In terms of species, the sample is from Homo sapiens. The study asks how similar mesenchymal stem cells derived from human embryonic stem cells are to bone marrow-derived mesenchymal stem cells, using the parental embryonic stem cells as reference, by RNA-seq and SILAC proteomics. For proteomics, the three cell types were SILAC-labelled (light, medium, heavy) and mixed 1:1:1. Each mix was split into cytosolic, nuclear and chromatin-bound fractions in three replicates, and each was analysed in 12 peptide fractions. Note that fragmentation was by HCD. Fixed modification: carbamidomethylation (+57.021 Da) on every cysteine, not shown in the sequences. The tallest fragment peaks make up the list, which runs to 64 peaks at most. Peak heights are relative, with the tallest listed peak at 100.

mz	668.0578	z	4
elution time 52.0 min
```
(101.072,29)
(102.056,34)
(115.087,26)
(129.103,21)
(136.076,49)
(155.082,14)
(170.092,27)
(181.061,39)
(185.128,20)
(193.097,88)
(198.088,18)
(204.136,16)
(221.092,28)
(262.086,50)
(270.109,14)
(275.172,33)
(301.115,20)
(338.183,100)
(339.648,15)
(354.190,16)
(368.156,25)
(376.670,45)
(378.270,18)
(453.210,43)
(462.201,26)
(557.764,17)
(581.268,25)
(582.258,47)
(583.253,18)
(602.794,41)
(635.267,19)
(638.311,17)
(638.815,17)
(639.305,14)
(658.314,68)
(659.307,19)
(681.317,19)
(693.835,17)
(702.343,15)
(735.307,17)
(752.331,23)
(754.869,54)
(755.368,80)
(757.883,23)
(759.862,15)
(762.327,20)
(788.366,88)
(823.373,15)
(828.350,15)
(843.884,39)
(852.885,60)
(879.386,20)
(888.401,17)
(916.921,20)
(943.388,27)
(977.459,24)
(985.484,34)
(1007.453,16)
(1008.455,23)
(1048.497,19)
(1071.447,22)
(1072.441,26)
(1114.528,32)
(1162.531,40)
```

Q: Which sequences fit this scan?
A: AAPPSGNQNGAEGDQINASKNEEDAGK, very strong, 99%

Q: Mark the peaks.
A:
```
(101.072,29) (Q immonium)
(102.056,34) (E immonium)
(115.087,26) (a2)
(129.103,21) (y1-H2O)
(136.076,49) (?)
(155.082,14) (?)
(170.092,27) (?)
(181.061,39) (?)
(185.128,20) (?)
(193.097,88) (?)
(198.088,18) (?)
(204.136,16) (y2)
(221.092,28) (?)
(262.086,50) (?)
(270.109,14) (?)
(275.172,33) (y3)
(301.115,20) (int. GDQ)
(338.183,100) (?)
(339.648,15) (?)
(354.190,16) (?)
(368.156,25) (?)
(376.670,45) (?)
(378.270,18) (?)
(453.210,43) (int. PPSGN)
(462.201,26) (?)
(557.764,17) (?)
(581.268,25) (int. PPSGNQ)
(582.258,47) (?)
(583.253,18) (?)
(602.794,41) (?)
(635.267,19) (?)
(638.311,17) (y12++)
(638.815,17) (y12++ isotope)
(639.305,14) (?)
(658.314,68) (?)
(659.307,19) (?)
(681.317,19) (?)
(693.835,17) (y13-NH3++)
(702.343,15) (y13++)
(735.307,17) (?)
(752.331,23) (?)
(754.869,54) (?)
(755.368,80) (?)
(757.883,23) (?)
(759.862,15) (y14++)
(762.327,20) (y7)
(788.366,88) (y15++)
(823.373,15) (?)
(828.350,15) (?)
(843.884,39) (y16-H2O++)
(852.885,60) (y16++)
(879.386,20) (y17-H2O++)
(888.401,17) (y17++)
(916.921,20) (y18++)
(943.388,27) (?)
(977.459,24) (y9)
(985.484,34) (?)
(1007.453,16) (?)
(1008.455,23) (?)
(1048.497,19) (y10)
(1071.447,22) (?)
(1072.441,26) (?)
(1114.528,32) (?)
(1162.531,40) (y11)
```